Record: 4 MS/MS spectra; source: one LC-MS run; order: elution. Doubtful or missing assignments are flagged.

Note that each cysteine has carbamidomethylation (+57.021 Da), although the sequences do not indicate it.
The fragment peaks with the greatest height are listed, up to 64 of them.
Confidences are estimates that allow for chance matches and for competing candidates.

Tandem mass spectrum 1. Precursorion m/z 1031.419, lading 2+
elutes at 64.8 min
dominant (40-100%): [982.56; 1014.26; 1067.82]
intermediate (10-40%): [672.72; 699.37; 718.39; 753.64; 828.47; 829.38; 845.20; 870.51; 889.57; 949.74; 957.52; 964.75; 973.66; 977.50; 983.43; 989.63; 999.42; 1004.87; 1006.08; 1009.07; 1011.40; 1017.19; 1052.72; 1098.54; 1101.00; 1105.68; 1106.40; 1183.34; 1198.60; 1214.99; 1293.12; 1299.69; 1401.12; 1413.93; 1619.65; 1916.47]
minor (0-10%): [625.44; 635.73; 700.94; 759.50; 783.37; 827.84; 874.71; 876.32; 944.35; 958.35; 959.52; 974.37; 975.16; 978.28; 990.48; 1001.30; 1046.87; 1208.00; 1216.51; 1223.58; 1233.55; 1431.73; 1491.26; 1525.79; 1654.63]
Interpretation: FQS[Phospho]EEQQQTEDELQDK
ID confidence: 90%
Not ruled out: nothing close
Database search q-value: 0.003 | Observed mass: 2060.823 Da | Order taken from the database: F1-S3, E4-Q6, E10-K16
Peak identities: b6 829.38 | y14-98^2+ 845.20 | y7 876.32 | b7 957.52 | b7 13C 958.35 | y8 977.50 | precursor-98^2+ 982.56 | y9 1105.68 | y10 1233.55 | y13 1619.65 | b13-18 1654.63

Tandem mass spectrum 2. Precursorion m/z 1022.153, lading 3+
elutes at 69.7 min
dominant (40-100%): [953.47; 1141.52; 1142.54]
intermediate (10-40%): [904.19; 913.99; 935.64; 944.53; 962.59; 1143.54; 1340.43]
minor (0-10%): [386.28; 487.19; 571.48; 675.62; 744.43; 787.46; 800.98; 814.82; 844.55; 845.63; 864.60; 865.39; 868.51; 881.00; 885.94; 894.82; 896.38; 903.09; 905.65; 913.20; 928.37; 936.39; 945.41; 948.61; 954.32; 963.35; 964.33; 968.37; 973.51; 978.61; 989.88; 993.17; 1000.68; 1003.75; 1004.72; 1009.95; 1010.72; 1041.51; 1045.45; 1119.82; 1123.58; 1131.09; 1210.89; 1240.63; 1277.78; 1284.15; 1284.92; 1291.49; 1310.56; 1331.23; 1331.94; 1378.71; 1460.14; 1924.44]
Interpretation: SATPATDGRAT[Phospho]PATEESTVPATQSSALPAAK
ID confidence: 60%
Not ruled out: SAT[Phospho]PATDGRATPATEESTVPATQSSALPAAK (confidence 15%); S[Phospho]ATPATDGRATPATEESTVPATQSSALPAAK (confidence 5%); another sequence or form (confidence 20%)
Observed mass: 3063.437 Da
Peak identities (best match): y4 386.28 | y10^2+ 487.19 | y12^2+ 571.48 | y8 744.43 | b18-18^2+ or b18-17^2+ 904.19 | b18^2+ or b19-98^2+ 913.20 | b10 928.37 | y28^3+ 935.64 | b19-18^2+ 953.47 | b19^2+ 962.59 | y10 973.51 | y20^2+ 978.61 | y12-18 1123.58 | y12 1141.52 | y12 13C 1142.54 | y13 1240.63 | b27-18^2+ 1331.23 | b27^2+ 1340.43 | b14 1378.71

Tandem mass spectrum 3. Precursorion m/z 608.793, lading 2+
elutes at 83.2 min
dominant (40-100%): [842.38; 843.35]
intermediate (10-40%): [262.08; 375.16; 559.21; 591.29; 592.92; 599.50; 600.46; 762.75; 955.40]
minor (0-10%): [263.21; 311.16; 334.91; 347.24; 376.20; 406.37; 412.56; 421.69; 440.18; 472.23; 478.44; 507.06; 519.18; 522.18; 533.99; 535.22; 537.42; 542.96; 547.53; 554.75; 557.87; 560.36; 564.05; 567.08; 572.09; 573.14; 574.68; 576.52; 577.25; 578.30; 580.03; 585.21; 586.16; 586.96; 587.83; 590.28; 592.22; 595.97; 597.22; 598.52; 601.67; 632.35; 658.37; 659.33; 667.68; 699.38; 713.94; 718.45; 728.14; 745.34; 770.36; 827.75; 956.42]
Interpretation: NM[Oxidation]IPWPASER
ID confidence: 90%
Not ruled out: nothing close
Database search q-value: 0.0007 | Observed mass: 1215.571 Da | Order taken from the database: N1-M2, P6-R10
Peak identities: b2 262.08 | a3 347.24 | b3 375.16 | b3 13C 376.20 | b4 472.23 | y5 559.21 | y5 13C 560.36 | precursor-18^2+ 599.50 | b5 658.37 | b5 13C 659.33 | y6 745.34 | y7 842.38 | y7 13C 843.35 | y8 955.40 | y8 13C 956.42

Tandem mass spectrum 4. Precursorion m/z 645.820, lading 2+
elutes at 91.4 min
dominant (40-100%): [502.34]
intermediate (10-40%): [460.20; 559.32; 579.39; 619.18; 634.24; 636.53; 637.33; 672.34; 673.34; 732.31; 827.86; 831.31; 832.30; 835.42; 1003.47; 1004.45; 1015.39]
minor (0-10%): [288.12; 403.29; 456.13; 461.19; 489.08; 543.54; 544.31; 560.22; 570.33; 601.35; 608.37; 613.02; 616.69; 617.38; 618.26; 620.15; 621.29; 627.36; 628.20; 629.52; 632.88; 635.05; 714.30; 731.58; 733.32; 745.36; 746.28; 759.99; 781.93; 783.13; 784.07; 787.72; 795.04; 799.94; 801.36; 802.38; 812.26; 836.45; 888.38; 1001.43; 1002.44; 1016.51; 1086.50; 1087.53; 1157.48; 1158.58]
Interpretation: FLAEPDSAGEVR
ID confidence: 65%
Not ruled out: another sequence or form (confidence 35%)
Observed mass: 1289.625 Da
Peak identities: y3 403.29 | y4 460.20 | b4 461.19 | precursor-18^2+ 636.53 | a7 732.31 | y7 733.32 | y8-18 812.26 | b8 831.31 | b8 13C 832.30 | b9 888.38

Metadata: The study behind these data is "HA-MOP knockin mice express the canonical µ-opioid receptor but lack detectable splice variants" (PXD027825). The sample material stems from Mus musculus. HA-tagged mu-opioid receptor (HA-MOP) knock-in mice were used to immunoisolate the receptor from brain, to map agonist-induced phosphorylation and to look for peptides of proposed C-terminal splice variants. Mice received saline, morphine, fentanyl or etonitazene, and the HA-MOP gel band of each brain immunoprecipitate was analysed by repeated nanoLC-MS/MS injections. Conditions of this sample: material: brain HA immunoprecipitate, HA-MOP gel band; genotype: HA-MOP knock-in (HA-tagged Oprm1); treatment: morphine; dose: 30 mg/kg i.p; time: 30 min; extract: anti-HA immunoprecipitation, in-gel tryptic digest. Digest: trypsin. Spectra were acquired by CID fragmentation; the instrument was LTQ Orbitrap Velos. The fragment scans are low resolution (about ±0.5 m/z).